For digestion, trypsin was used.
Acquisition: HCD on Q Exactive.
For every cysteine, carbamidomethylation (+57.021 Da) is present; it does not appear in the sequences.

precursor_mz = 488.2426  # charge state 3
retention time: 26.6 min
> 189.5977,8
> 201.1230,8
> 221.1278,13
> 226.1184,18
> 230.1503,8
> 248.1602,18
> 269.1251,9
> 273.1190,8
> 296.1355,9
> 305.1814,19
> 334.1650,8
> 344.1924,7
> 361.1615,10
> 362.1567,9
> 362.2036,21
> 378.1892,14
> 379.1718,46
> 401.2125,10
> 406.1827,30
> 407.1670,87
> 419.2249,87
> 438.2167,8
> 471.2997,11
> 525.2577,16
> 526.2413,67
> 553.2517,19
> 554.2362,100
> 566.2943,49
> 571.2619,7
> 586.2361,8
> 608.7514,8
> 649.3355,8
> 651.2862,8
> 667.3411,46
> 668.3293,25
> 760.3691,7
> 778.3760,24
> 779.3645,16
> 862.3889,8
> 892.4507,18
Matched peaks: y(2) = 248.1602, y(3) = 305.1814, y(4) = 362.2036, y(5) = 419.2249, y(6) = 566.2943, y(7) = 667.3411, y(9) = 892.4507, b(5) = 571.2619, y(2)-H2O = 230.1503, y(4)-H2O = 344.1924, y(5)-H2O = 401.2125, y(7)-H2O = 649.3355, y(9)-NH3^2 = 438.2167, b(3)-H2O = 269.1251, b(4)-H2O = 406.1827, b(4)-NH3 = 407.1670, b(5)-H2O = 553.2517, b(5)-NH3 = 554.2362, b(6)-NH3 = 651.2862, internal PQ = 226.1184, internal GGGT = 273.1190, internal GTH = 296.1355
Leading candidate: QGTHFPQTFGGGTK
Est. probability: 99%
Modifications: none | Molecular formula: C65H95N19O20 | Calculated mass: 1461.7001 Da | Share of listed intensity explained: 66% | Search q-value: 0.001 | Cleavage: one end was not made by the enzyme | Order not shown by the fragments: Q1-F5, P6-Q7, T13-K14